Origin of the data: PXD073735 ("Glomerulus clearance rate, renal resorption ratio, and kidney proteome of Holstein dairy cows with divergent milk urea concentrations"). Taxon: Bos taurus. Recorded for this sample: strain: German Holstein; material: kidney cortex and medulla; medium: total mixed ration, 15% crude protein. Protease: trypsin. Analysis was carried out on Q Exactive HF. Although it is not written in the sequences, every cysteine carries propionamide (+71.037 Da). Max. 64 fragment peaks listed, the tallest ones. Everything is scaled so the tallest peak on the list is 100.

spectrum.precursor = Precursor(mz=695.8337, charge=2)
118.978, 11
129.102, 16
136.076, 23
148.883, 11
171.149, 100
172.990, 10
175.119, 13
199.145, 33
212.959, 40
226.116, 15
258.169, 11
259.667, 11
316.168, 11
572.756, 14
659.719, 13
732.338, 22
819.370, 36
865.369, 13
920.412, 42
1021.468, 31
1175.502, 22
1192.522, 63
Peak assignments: 175.119 (y1 +R), 732.338 (y6), 819.370 (y7 +S), 920.412 (y8 +T), 1021.468 (y9 +T), 1192.522 (y11 +GN), 199.145 (b2 +VV), 1175.502 (y11-17), 171.149 (a2), 136.076 (Imm-Y)
Interpretation: VVGNTTSGSYSYR 99%
Mods: none
Monoisotopic mass: 1389.6525 Da
Error: +0.3 ppm
Intensity explained: 69%
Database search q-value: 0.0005
Protein: Dimethylglycine dehydrogenase (DMGDH, F1MDJ6)
Taxon: Bos taurus
Neutral mass: 1389.653 Da
Stretches of unproven order: G3-N4, G8-Y12